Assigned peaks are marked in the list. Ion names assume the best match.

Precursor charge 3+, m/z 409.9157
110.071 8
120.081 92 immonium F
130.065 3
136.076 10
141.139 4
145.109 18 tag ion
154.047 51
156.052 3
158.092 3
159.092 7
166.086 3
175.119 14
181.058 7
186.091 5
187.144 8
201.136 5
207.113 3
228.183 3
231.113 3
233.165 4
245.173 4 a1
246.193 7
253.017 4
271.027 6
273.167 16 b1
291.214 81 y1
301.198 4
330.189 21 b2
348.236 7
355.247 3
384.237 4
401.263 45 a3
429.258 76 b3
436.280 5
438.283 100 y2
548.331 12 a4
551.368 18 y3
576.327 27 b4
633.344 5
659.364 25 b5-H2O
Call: (+144.10)-QGVFTLFK(+144.10)
Estimated confidence: 99%
Elemental formula: C54[13C]6H94N12[15N]2O13
Error: -1.1 ppm
Intensity explained: 74%
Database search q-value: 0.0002
Observed mass: 1226.725 Da
Stretches of unproven order: none

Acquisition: This one is from Mus musculus. The sample: material: sperm; itraq mix: Cmtm4 knockout and wild type. The peptides result from digestion with trypsin. The instrument used was Q Exactive.